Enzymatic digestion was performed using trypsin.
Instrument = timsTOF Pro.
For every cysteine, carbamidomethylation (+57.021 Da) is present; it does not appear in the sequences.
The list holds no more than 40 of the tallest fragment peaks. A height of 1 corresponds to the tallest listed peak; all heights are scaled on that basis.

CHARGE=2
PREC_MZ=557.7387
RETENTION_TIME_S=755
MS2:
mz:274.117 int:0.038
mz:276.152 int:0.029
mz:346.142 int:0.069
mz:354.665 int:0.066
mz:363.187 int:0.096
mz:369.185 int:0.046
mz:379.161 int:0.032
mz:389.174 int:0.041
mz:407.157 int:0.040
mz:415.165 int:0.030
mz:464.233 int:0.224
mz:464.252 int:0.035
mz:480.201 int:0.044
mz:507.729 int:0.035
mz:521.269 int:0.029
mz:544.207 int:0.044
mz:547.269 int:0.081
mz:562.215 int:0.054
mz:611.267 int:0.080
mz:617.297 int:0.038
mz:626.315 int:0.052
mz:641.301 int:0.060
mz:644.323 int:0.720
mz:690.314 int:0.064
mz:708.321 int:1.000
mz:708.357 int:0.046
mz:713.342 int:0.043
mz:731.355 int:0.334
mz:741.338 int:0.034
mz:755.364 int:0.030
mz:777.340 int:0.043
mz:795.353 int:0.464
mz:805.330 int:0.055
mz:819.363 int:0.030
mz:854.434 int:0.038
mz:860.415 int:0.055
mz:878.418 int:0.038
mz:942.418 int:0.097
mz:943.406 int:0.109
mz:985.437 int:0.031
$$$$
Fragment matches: y6 708.321, y6-CH4SO 644.323, y7 795.353, y7-CH4SO 731.355, y4 464.233, y8 942.418, y3 363.187, y5-CH4SO 547.269, y5 611.267, int PM[Oxidation]T 346.142, y6 2+ 354.665, y6-H2O 690.314, int PM[Oxidation]TSE 562.215, y7-H2O 777.340, y7-H2O 2+ 389.174, b4 407.157, y8-CH4SO 878.418, a4 379.161, y2 276.152
Possible peptides:
  GDFSPM[Oxidation]TSEK (prob. 0.99)
PTMs: oxidation on M6
Formula: C46H71N11O19S
Monoisotopic mass: 1113.4648 Da
Explained intensity: 79%
Precursor neutral mass: 1113.463 Da